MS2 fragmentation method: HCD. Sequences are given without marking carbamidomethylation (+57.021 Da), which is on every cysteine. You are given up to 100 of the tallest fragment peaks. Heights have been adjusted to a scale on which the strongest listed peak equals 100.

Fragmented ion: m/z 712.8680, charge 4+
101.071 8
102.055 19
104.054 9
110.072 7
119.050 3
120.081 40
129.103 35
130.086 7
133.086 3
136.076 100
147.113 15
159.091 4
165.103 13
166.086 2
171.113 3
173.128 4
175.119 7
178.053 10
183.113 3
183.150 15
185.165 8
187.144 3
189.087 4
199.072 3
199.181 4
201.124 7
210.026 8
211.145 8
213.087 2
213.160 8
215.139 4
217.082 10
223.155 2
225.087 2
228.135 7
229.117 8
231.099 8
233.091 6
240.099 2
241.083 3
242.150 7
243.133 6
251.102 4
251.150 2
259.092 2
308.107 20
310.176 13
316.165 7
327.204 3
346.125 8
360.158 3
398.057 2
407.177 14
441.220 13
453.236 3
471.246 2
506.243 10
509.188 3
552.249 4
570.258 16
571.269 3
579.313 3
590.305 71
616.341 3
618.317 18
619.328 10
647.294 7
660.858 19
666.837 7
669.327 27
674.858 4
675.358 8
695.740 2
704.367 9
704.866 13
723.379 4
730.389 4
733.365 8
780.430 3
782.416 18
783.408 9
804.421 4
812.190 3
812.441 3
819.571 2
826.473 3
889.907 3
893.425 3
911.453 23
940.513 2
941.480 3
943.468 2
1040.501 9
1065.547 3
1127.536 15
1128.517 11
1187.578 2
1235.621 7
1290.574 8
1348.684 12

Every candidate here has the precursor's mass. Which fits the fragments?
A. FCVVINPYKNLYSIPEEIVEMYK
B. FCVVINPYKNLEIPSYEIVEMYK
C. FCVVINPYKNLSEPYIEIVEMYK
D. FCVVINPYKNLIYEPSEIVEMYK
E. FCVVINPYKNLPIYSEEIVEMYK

It's E: FCVVINPYKNLPIYSEEIVEMYK. Ion types: b and y; matched: 17 for A, 16 for B, 17 for C, 16 for D and 20 for E.

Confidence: near certain, 99%
Peak assignments: imm Y at 136.076 | imm F at 120.081 | y1-H2O at 129.103 | y5 at 669.327 | y7 at 911.453 | b2 at 308.107 | imm E at 102.055 | b10^2+ at 618.317 | y6 at 782.416 | y4 at 570.258 | internal-LP-CO at 183.150 | y1 at 147.113 | y9 at 1127.536 | b3 at 407.177 | y2 at 310.176 | y3 at 441.220 | b11 at 1348.684 | internal-SE at 217.082 | b4 at 506.243 | b5 at 619.328 | imm M at 104.054 | y8 at 1040.501 | internal-EE-CO at 231.099 | internal-LP at 211.145 | internal-SEE at 346.125 | y10 at 1290.574 | internal-VI at 213.160 | b6 at 733.365 | internal-VE at 229.117 | internal-VI-CO at 185.165 | y1-NH3 at 130.086 | internal-VE-CO at 201.124 | b10 at 1235.621 | internal-IN at 228.135 | internal-YS-H2O at 233.091 | internal-EI at 243.133 | y4-H2O at 552.249 | b11^2+ at 674.858 | internal-YS at 251.102 | b12^2+ at 723.379 | internal-EI-CO at 215.139 | internal-SE-CO at 189.087 | internal-YSEE at 509.188 | internal-VEM at 360.158 | internal-SE-H2O at 199.072 | internal-EE-H2O at 241.083 | internal-VIN at 327.204 | internal-EEIV at 471.246 | internal-EE at 259.092